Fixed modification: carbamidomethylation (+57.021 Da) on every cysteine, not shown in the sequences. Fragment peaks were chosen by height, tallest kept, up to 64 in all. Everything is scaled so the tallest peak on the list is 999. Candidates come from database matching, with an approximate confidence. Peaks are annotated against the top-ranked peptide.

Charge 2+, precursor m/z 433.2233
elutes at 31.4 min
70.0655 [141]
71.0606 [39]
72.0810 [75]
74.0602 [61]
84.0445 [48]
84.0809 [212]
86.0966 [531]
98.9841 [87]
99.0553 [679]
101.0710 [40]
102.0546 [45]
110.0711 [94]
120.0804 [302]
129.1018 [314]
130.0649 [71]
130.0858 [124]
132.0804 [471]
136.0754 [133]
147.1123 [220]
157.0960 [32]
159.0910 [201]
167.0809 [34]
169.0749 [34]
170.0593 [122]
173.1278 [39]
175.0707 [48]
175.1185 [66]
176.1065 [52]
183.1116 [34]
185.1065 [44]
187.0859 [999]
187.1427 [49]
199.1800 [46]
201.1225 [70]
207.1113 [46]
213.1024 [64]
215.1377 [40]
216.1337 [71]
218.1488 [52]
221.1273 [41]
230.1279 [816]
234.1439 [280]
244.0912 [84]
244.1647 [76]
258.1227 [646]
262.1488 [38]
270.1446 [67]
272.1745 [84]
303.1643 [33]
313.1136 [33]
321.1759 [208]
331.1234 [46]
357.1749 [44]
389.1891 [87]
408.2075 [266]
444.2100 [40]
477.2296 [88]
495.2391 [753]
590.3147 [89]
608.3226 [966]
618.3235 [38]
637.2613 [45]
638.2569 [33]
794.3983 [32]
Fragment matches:
84.0809,imm K-NH3
86.0966,imm L/I
129.1018,y1-H2O
130.0858,y1-NH3
147.1123,y1
159.0910,imm W
173.1278,internal IS-CO
175.0707,internal SS
183.1116,internal IS-H2O
201.1225,internal IS
216.1337,y2-H2O
230.1279,a2
234.1439,y2
258.1227,b2
303.1643,y3-H2O
321.1759,y3
389.1891,y7-NH3++
408.2075,y4
477.2296,y5-H2O
495.2391,y5
590.3147,y6-H2O
608.3226,y6
794.3983,y7
Top hit: AWISSSSK
Confidence in the match: 0.99
Other possibilities: none in contention
Molecular formula: C38H60N10O13
Monoisotopic mass: 864.4341 Da
Explained intensity: 57%
Protein match: Uncharacterized protein (MEDL_53270, A0A8S3UF80)
Protein's organism: Mytilus edulis
Observed mass: 864.432 Da
Stretches of unproven order: none

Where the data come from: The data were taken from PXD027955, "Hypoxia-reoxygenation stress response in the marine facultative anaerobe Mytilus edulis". In terms of species, the sample is from Mytilus edulis. Recorded for this sample: material: digestive gland mitochondria; extract: phosphoprotein enrichment; treatment: normoxic control. The protein sample was treated with trypsin for digestion. Data were collected on Q Exactive.